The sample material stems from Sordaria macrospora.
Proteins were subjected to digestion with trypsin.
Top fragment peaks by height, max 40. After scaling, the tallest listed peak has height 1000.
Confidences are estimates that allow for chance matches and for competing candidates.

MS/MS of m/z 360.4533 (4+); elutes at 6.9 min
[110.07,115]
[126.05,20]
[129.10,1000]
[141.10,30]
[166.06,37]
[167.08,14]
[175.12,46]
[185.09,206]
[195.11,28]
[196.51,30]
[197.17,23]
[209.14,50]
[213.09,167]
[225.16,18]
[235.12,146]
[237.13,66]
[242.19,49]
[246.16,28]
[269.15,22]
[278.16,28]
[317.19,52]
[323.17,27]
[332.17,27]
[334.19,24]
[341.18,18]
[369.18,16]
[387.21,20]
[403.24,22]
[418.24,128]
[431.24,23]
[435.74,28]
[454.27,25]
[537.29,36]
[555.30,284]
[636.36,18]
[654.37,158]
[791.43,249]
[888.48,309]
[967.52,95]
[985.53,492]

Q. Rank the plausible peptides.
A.
#1 LKPDPPHVHTAAR [99%]

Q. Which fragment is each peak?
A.
* 175.12 = y1
* 185.09 = internal PD-CO
* 195.11 = internal PP
* 209.14 = internal HV-CO
* 213.09 = internal PD
* 225.16 = b2-NH3
* 235.12 = internal PH
* 237.13 = internal HV
* 242.19 = b2
* 246.16 = y2
* 269.15 = y5-H2O++
* 278.16 = y5++
* 317.19 = y3
* 332.17 = internal PPH
* 334.19 = internal PHV
* 341.18 = internal KPD
* 387.21 = y7-H2O++
* 418.24 = y4
* 431.24 = internal PPHV
* 435.74 = y8-H2O++
* 454.27 = b4
* 537.29 = y5-H2O
* 555.30 = y5
* 636.36 = y6-H2O
* 654.37 = y6
* 791.43 = y7
* 888.48 = y8
* 967.52 = y9-H2O
* 985.53 = y9

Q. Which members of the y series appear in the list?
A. y1, y2, y3, y4, y5, y6, y7, y8 and y9.